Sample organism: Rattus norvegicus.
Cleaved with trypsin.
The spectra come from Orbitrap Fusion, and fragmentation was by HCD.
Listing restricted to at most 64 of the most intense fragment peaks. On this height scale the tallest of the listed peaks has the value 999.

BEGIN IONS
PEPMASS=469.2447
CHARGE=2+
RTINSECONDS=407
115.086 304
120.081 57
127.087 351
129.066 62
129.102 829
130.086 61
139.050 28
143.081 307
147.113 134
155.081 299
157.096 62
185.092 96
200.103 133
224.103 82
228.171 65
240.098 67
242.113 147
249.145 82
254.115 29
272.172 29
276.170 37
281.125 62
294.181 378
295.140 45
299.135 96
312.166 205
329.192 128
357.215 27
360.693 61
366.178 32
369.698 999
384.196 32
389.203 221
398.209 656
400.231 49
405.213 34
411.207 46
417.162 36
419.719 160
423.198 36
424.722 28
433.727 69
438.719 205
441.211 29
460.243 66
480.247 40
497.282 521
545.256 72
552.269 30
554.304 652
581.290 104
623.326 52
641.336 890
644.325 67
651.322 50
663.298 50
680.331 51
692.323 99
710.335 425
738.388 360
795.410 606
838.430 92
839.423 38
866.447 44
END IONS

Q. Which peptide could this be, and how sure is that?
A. AAGPSGPAGPR, probability 99%

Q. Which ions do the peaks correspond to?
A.
272.172,y2+ +PR
329.192,y3+ +G
400.231,y4+ +A
497.282,y5+ +P
249.145,y5++
554.304,y6+ +G
641.336,y7+ +S
738.388,y8+ +P
369.698,y8++
795.410,y9+ +G
398.209,y9++
866.447,y10+ +A
433.727,y10++
143.081,b2+ +AA
200.103,b3+ +G
441.211,b6+ +PSG
312.166,y3-NH3+
623.326,y7-H2O+
360.693,y8-H2O++
389.203,y9-H2O++
424.722,y10-H2O++
366.178,b5-H2O+
423.198,b6-H2O+
115.086,a2+
460.243,precursor-H2O++
127.087,internal GP-CO
129.066,internal AG
155.081,internal GP
157.096,internal PS-CO
185.092,internal PS
224.103,internal GPS-H2O
242.113,internal GPS
299.135,internal GPSG